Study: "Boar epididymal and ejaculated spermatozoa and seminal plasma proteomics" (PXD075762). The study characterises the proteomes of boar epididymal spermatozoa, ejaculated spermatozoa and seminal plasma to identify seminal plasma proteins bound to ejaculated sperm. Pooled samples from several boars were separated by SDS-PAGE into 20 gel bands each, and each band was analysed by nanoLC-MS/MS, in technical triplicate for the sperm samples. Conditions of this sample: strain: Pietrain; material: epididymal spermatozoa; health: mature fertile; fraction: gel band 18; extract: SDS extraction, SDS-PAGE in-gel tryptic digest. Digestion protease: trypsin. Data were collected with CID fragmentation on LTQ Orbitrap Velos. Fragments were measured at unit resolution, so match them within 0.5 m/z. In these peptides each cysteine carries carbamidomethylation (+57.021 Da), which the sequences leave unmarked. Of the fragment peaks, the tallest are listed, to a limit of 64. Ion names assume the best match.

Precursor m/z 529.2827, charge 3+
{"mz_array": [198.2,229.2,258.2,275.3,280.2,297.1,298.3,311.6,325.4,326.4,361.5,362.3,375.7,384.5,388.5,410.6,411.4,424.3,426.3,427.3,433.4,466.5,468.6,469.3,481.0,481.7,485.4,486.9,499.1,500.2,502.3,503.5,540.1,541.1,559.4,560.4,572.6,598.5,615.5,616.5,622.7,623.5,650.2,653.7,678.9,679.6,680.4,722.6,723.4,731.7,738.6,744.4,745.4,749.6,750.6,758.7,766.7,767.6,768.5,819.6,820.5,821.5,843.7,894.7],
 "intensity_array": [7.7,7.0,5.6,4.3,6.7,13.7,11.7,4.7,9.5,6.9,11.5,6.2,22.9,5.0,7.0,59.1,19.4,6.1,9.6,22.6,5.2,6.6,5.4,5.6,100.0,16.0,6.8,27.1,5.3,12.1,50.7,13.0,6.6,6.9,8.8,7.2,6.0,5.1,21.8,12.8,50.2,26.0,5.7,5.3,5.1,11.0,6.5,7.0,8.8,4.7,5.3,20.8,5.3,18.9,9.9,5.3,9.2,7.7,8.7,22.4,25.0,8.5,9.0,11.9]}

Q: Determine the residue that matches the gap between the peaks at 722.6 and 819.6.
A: The gap comes to 97.0. The residue that fits is proline (P), residue mass 97.1.

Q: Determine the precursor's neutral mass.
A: 1584.826 Da, which is the difference m/z − 1.00728 multiplied by 3.

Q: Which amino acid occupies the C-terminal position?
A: That is lysine (K).

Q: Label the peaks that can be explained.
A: 258.2: y2-NH3, 275.3: y2, 410.6: y7++, 426.3: b5-H2O, 486.9: y13+++, 502.3: y4, 503.5: y4 M+1, 559.4: y5, 622.7: y11++, 678.9: y12++, 722.6: y6, 819.6: y7

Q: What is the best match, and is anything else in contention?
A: AGTITSHVPYGINQK
Estimated confidence: firm, 99%
Also possible: none

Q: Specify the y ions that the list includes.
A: y2, y4, y5, y6, y7, y11, y12 and y13.